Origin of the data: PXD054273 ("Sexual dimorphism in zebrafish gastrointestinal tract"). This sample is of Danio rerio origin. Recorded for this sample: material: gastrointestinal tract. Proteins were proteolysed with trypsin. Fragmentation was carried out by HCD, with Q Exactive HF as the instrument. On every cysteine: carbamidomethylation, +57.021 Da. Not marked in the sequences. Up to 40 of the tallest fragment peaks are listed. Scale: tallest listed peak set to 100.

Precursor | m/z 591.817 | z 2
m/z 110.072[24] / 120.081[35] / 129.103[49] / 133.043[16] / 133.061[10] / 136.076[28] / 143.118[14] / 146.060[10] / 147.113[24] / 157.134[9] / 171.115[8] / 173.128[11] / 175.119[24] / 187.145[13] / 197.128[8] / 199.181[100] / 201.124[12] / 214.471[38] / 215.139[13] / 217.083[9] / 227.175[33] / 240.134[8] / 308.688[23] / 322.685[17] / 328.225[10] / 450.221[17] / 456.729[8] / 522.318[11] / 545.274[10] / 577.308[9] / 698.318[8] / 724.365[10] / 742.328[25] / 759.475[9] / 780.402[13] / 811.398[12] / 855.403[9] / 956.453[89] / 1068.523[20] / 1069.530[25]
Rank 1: LITLYETSDK
ID confidence: very high, 99%
Elemental formula: C53H87N11O19 | Calculated monoisotopic mass: 1181.6180 Da | Cleavages seen: 6 of 9 | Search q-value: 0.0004 | Protein: Superkiller complex protein 3 (skic3, E7F2R1) | Protein positions: 122-131 | Measured neutral mass: 1181.619 Da
Fragment matches: 129.103 y(1)-H2O+, 136.076 imm(Y), 147.113 y(1)+, 187.145 internal-IT-CO, 197.128 internal-IT-H2O, 199.181 a(2)+, 215.139 internal-IT, 227.175 b(2)+, 328.225 b(3)+, 450.221 y(4)+, 742.328 y(6)+, 855.403 y(7)+, 956.453 y(8)+, 1069.530 y(9)+